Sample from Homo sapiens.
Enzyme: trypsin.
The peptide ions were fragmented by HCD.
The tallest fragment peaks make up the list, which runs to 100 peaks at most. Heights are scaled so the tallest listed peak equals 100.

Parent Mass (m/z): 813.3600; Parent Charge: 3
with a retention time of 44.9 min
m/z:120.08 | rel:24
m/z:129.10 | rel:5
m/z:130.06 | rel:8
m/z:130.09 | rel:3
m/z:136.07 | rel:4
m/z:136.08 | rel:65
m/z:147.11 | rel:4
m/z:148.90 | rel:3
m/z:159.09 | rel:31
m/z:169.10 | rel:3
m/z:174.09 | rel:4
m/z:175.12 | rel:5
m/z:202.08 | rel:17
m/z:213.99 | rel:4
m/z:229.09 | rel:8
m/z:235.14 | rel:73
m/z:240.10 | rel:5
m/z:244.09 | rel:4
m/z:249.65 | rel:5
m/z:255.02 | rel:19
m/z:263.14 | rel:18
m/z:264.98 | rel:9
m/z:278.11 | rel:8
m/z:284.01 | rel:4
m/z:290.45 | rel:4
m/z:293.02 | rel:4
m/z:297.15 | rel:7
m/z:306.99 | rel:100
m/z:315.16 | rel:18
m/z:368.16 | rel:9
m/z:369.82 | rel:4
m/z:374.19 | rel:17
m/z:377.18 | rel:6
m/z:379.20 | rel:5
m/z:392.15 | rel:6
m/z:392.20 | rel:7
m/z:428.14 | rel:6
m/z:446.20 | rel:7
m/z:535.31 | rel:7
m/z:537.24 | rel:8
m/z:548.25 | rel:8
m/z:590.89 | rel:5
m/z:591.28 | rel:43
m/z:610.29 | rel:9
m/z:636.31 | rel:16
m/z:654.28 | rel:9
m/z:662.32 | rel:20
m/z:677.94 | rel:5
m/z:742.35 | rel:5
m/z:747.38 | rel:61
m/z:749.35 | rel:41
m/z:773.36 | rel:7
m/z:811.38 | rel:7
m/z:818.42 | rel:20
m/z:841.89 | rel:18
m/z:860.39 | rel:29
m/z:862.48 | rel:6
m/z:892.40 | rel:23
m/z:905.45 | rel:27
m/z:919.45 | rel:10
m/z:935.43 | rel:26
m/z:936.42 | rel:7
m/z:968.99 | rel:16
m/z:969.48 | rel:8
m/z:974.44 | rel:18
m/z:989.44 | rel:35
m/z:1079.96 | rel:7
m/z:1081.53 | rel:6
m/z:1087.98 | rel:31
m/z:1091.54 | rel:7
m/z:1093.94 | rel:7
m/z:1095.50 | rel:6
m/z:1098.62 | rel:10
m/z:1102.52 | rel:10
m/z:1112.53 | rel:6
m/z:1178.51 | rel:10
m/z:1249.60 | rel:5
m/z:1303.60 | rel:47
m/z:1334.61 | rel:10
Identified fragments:
| m/z | ion |
|---|---|
| 175.12 | y1 |
| 747.38 | y6 |
| 374.19 | y6 2+ |
| 818.42 | y7 |
| 905.45 | y8 |
| 1091.54 | y9 |
| 1334.61 | y12 |
| 841.89 | y15 2+ |
| 892.40 | y16 2+ |
| 1087.98 | y19 2+ |
| 263.14 | b2 |
| 377.18 | b3 |
| 654.28 | b5 |
| 235.14 | a2 |
| 244.09 | internal-GGE |
| 392.15 | internal-NNY |
| 120.08 | imm(F) |
| 136.08 | imm(Y) |
| 159.09 | imm(W) |
Match: YVNNYTNSFGGEWSAPDTMKR via the M+1 peak - toss-up, 60% or YVNN[Deamidated]YTNSFGGEWSAPDTMKR - long shot, 20%
Neutral mass: 2437.058 Da (M+1 peak)